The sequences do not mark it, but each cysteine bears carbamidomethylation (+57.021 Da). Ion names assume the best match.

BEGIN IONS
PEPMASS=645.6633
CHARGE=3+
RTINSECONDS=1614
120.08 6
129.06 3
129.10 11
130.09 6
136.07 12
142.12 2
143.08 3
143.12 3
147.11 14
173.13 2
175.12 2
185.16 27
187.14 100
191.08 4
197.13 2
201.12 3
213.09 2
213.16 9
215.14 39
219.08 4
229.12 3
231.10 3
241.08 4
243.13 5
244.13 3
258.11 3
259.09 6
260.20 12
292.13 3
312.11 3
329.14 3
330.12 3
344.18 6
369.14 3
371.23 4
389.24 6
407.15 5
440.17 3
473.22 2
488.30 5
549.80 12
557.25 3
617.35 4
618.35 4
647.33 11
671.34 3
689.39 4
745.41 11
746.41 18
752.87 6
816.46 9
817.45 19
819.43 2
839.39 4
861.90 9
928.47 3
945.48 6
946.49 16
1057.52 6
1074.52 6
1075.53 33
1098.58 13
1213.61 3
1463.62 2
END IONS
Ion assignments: 147.11: y1, 260.20: y2, 389.24: y3, 1098.58: y9, 549.80: y9++, 1213.61: y10, 671.34: y11++, 752.87: y12++, 861.90: y14++, 213.16: b2, 129.10: y1-H2O, 130.09: y1-NH3, 371.23: y3-H2O, 185.16: a2, 407.15: YQD internal, 136.07: imm(Y)
Potential peptides:
- VLSMYQDPAQREQEIK - 99%
Matched intensity: 28%
Cleavages seen: 8 of 15
Neutral mass: 1933.968 Da
Order not fixed by the main ion series: V1-L2, S3-M4, P8-Q13
Probably mixed in: TLEEAGAEVELK (2+, m/z 644.83): 215.14: b2, 344.18: b3, 473.22: b4, 488.30: y4, 617.35: y5, 745.41: y7, 945.48: y9, 1074.52: y10

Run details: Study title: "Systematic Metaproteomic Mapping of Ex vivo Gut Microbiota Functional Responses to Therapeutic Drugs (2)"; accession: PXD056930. The sample: organism: human gut metagenome; material: feces (ex vivo cultured gut microbiota). The protease used was trypsin. Peptides were fragmented with HCD and the spectra were recorded on Orbitrap Exploris 480.